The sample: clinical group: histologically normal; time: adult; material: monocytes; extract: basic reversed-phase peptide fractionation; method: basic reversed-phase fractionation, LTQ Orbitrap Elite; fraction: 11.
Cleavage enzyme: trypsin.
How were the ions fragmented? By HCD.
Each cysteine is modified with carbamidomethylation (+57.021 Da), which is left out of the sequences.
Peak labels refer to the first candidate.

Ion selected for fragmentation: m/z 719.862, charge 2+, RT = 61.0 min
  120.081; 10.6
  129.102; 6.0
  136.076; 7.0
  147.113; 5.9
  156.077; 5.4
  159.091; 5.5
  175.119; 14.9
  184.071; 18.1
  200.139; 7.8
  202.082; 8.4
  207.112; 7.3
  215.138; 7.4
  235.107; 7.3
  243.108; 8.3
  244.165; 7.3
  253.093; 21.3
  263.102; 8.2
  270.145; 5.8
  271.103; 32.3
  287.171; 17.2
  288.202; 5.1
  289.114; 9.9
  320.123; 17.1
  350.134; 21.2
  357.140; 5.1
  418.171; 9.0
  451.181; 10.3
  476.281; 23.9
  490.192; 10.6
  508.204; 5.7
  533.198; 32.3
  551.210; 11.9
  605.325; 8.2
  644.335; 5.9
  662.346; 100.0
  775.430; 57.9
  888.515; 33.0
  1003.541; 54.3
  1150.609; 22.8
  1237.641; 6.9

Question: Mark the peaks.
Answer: 175.119 (y1), 288.202 (y2), 476.281 (y4), 605.325 (y5), 662.346 (y6), 775.430 (y7), 888.515 (y8), 1003.541 (y9), 1150.609 (y10), 1237.641 (y11), 202.082 (b2), 289.114 (b3), 551.210 (b5), 644.335 (y6-H2O), 184.071 (b2-H2O), 271.103 (b3-H2O), 418.171 (b4-H2O), 533.198 (b5-H2O), 207.112 (int SF-CO), 215.138 (int TI), 235.107 (int SF), 263.102 (int FD), 350.134 (int SFD), 451.181 (int TSFD), 120.081 (F immonium)

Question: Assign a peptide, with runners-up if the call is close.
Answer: (carb)-GTSFDLIGESTIR
Confidence: near certain

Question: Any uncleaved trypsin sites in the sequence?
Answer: Missed cleavages: none.

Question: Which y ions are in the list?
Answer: y1, y2, y4, y5, y6, y7, y8, y9, y10 and y11.

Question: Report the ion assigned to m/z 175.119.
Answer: What appears at m/z 175.119 is y1, namely the last residue (R), charge 1+.

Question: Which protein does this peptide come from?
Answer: Complement receptor type 1 (CR1, P17927), residues 457 to 469.